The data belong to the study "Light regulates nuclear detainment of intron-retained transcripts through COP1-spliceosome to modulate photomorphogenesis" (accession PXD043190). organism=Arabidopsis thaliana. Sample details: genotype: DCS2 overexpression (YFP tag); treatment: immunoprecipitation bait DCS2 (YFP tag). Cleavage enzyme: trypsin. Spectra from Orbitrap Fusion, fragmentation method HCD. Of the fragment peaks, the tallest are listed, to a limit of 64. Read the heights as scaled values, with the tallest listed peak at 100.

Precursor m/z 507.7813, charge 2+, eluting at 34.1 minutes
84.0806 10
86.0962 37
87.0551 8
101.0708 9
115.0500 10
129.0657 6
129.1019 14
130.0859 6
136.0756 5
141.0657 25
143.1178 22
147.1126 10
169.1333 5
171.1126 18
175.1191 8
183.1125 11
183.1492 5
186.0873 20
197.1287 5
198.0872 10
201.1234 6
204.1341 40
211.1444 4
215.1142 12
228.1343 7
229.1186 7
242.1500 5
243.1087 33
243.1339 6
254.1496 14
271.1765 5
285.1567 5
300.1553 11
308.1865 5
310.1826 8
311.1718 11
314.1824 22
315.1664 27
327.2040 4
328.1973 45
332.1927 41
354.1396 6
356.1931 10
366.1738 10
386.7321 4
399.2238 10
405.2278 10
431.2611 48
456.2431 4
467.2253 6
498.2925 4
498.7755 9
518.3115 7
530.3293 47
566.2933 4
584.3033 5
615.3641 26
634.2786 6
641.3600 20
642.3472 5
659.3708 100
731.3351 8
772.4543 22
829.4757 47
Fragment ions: 147.1126 y_1; 204.1341 y_2; 332.1927 y_3; 431.2611 y_4; 530.3293 y_5; 659.3708 y_6; 772.4543 y_7; 386.7321 y_7++; 829.4757 y_8; 115.0500 b_2; 186.0873 b_3; 243.1087 b_4; 356.1931 b_5; 584.3033 b_7; 129.1019 y_1-H2O; 130.0859 y_1-NH3; 314.1824 y_3-H2O; 315.1664 y_3-NH3; 641.3600 y_6-H2O; 642.3472 y_6-NH3; 467.2253 b_6-H2O; 566.2933 b_7-H2O; 87.0551 a_2; 215.1142 a_4; 328.1973 a_5; 498.7755 prec-H2O++; 129.0657 GA internal; 143.1178 GL-CO internal; 171.1126 GL internal; 201.1234 EV-CO internal; 228.1343 VQ internal; 229.1186 EV internal; 242.1500 AGL internal; 243.1339 LE internal; 285.1567 VQG internal; 300.1553 GLE internal; 327.2040 VVQ internal; 399.2238 GLEV internal; 456.2431 EVVQ internal; 84.0806 Imm-K-NH3; 86.0962 Imm-L/I; 101.0708 Imm-Q
Potential peptides:
  GGAGLEVVQGK [99%]
Modifications: none; Theoretical neutral mass: 1013.5506 Da; Error: -2.5 ppm; Explained intensity: 80%; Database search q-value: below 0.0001; Measured neutral mass: 1013.548 Da